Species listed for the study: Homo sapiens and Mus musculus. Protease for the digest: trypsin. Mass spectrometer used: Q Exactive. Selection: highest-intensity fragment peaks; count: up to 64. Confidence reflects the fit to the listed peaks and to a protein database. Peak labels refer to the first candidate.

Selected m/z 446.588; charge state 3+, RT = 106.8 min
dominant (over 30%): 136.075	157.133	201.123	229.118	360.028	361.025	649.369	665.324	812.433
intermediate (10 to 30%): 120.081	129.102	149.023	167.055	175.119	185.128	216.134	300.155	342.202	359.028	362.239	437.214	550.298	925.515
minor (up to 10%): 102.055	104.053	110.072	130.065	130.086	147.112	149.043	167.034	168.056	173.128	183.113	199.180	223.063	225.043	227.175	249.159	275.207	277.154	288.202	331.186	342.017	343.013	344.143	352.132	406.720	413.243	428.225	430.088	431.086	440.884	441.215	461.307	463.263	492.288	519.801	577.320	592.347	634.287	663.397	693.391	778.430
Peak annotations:
  147.112 y1 +K
  275.207 y2 +K
  362.239 y3 +S
  461.307 y4 +V
  592.347 y5 +M
  649.369 y6 +G
  812.433 y7 +Y
  406.720 y7(2+)
  925.515 y8 +L
  463.263 y8(2+)
  519.801 y9(2+) +L
  577.320 y10(2+) +D
  185.128 b2 +AL
  300.155 b3 +D
  413.243 b4 +L
  129.102 y1-18
  130.086 y1-17
  157.133 a2
  342.202 int. LDL
  352.132 int. YGM
  104.053 M immonium
  136.075 Y immonium
Candidates, best first:
1) ALDLLYGMVSKK (prob. 99%)
Chemical formula: C61H104N14O17S
Explained intensity: 40%
Bond coverage: 10 of 11
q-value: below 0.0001
Stretches of unproven order: A1-L2